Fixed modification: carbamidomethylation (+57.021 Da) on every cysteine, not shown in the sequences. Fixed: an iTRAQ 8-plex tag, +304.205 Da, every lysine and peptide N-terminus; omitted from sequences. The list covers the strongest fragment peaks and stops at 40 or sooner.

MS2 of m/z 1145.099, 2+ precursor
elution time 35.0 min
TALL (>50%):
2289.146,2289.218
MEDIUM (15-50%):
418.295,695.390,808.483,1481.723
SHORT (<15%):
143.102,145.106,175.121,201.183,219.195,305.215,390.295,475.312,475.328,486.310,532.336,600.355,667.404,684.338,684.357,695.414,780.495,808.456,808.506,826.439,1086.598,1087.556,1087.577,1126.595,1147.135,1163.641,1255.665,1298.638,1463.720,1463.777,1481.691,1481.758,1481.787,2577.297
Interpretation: LGGYLPEEQATPENPTIR
Confidence: very high, 99%
PTMs: only the fixed ones
Formula: C94[13C]7H161N26[15N]O33
Matched intensity: 54%
Stretches of unproven order: P6-E8, Q9-T11, P12-E13, P15-I17
Fragment ions:
175.121 y1
305.215 cleaved tag
390.295 a1
418.295 b1
475.312 b2
486.310 y4
532.336 b3
600.355 y5
684.338 y12-NH3 2+
695.414 b4
780.495 a5
808.483 b5
826.439 y7
1126.595 y10
1163.641 b8
1463.720 y13-H2O
1463.777 b11
1481.723 y13
2289.218 parent

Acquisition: The specimen is from Felis catus. Conditions of this sample: time: 7 days post-infection. The protease here was trypsin. For these measurements the instrument was TripleTOF 5600.